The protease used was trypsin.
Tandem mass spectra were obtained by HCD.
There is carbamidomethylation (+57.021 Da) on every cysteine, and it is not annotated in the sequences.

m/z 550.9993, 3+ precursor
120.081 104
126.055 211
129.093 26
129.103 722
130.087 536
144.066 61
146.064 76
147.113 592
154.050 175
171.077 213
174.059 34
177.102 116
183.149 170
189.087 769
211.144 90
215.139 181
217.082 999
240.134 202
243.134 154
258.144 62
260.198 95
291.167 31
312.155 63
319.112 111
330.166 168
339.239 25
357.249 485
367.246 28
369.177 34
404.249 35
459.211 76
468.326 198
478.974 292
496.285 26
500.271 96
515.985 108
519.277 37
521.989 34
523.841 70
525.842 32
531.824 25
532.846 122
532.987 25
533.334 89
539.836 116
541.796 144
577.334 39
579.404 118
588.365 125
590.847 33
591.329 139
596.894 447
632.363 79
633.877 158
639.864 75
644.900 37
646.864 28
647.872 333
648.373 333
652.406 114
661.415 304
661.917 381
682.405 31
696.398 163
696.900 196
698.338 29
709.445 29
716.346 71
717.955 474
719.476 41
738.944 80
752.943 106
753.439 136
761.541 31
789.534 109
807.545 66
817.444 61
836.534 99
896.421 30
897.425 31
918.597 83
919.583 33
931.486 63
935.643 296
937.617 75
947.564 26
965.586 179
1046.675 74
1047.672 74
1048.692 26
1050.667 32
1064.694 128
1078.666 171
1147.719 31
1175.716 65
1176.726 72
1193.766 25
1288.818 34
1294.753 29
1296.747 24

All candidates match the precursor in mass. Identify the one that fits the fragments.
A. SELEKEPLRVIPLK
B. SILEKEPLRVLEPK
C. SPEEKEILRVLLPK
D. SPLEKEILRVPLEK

The answer is SELEKEPLRVIPLK, option A. Matches (b and y ions) = 20 for A, 2 for B, 7 for C and 2 for D.

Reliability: 99%
Peaks accounted for: 147.11 is y1 | 260.20 is y2 | 357.25 is y3 | 935.64 is y8 | 468.33 is y8++ | 1064.69 is y9 | 532.85 is y9++ | 596.89 is y10++ | 661.42 is y11++ | 717.96 is y12++ | 478.97 is y12+++ | 521.99 is y13+++ | 217.08 is b2 | 330.17 is b3 | 459.21 is b4 | 716.35 is b6 | 541.80 is b9++ | 591.33 is b10++ | 1294.75 is b11 | 647.87 is b11++ | 696.40 is b12++ | 752.94 is b13++ | 129.10 is y1-H2O | 130.09 is y1-NH3 | 339.24 is y3-H2O | 1046.68 is y9-H2O | 523.84 is y9-H2O++ | 652.41 is y11-H2O++ | 709.45 is y12-NH3++ | 312.16 is b3-H2O | 698.34 is b6-H2O | 189.09 is a2 | 183.15 is PL-CO internal | 211.14 is PL internal | 215.14 is EL-CO internal | 240.13 is EK-H2O internal | 243.13 is EL internal | 258.14 is EK internal | 367.25 is PLR internal | 496.29 is EPLR internal | 500.27 is ELEK internal | 648.37 is b11++ isotope | 661.92 is y11++ isotope | 696.90 is b12++ isotope | 753.44 is b13++ isotope | 1047.67 is y9-H2O isotope